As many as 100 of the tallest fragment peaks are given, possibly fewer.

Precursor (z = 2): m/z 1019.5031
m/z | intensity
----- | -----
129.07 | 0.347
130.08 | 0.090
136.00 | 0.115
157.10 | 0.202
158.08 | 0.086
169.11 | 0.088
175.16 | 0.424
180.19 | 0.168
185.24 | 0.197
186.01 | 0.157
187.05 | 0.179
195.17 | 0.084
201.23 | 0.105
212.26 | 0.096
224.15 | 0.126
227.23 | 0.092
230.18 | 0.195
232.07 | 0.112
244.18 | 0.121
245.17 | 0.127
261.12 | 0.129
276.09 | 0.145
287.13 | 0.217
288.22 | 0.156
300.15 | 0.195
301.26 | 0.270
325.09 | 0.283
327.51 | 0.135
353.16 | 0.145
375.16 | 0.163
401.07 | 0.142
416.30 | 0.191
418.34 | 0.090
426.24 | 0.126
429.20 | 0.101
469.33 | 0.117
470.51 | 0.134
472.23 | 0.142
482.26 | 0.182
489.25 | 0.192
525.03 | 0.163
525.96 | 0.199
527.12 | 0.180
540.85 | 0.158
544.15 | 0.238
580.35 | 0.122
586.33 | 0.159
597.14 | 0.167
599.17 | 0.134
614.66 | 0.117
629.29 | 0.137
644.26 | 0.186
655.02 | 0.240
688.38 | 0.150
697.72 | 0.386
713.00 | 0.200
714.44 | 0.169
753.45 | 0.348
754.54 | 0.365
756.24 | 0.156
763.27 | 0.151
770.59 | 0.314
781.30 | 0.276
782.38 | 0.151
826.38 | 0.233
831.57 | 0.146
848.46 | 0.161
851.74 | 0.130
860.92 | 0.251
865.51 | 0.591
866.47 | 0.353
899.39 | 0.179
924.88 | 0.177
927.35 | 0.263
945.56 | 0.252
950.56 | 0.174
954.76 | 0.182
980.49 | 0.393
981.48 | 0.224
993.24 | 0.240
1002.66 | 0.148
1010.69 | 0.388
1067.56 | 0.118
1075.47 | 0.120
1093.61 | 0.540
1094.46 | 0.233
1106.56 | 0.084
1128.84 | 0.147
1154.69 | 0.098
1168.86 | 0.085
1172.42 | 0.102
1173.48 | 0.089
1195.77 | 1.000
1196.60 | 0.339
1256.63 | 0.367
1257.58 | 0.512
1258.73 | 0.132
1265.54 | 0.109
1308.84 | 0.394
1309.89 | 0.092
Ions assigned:
416.30 y3
770.59 y6
1195.77 y10
1308.84 y11
655.02 y11++
544.15 b5
826.38 b7-NH3
1010.69 parent-H2O++
1196.60 y10 13C
1309.89 y11 13C
Putative IDs:
#1 DDQANWLPAQEPEQLRK, strong, 90%
Molecular formula: C88H136N26O30; Error: +0.0 ppm; Matched intensity: 17%; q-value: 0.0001

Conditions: Material from Mycolicibacterium smegmatis was analysed. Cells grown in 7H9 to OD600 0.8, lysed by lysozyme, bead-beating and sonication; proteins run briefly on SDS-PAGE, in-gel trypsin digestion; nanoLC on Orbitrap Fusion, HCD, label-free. Sample conditions: material: whole cells; medium: Middlebrook 7H9; time: mid-exponential phase (OD600 0.8); genotype: wild type. Peptides were generated by digestion with trypsin. Mass spectrometer used: Orbitrap Fusion. Fragment tolerance: 0.5 m/z.